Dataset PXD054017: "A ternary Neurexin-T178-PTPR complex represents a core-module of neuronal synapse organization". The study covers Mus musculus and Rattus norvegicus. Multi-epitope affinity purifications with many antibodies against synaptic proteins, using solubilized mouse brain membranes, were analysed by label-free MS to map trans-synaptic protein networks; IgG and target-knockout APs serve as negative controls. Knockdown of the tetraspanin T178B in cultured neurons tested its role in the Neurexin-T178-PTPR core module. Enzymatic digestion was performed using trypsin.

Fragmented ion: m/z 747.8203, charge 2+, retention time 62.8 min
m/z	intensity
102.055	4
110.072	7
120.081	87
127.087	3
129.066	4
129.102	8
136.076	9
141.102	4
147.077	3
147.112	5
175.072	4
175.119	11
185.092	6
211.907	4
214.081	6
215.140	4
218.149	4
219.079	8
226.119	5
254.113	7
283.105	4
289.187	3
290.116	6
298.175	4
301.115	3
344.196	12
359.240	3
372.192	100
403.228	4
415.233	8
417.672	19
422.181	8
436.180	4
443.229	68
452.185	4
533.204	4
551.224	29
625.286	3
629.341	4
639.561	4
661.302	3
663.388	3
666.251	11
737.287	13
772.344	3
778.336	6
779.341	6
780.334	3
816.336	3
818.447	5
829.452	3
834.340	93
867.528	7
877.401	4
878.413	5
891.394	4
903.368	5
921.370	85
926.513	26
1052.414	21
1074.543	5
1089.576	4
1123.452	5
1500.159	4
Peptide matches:
* [Gln->pyro-Glu]-QLFAMSPADEC[Carbamidomethyl]SR [confident, 99%]
Modifications: cyclisation to pyroglutamate on the N-terminus and carbamidomethylation on C11 | Formula: C62H95N17O22S2 | Monoisotopic mass: 1493.6279 Da | Precursor error: -1.2 ppm | Matched intensity: 75% | Cleavages seen: 9 of 12 | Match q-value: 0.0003 | Order not shown by the fragments: Q1-F3, C11-S12
Peak identities: 372.192 (b3), 834.340 (y7), 120.081 (F immonium), 921.370 (y8), 443.229 (b4), 551.224 (y4), 1052.414 (y9), 417.672 (y7++), 737.287 (y6), 344.196 (a3), 175.119 (y1), 666.251 (y5), 415.233 (a4), 422.181 (y3), 219.079 (int(MS)), 290.116 (int(AMS)), 185.092 (int(SP)), 1123.452 (y10), 903.368 (y8-H2O), 452.185 (y8-H2O++), 102.055 (E immonium), 661.302 (b6), 816.336 (y7-H2O)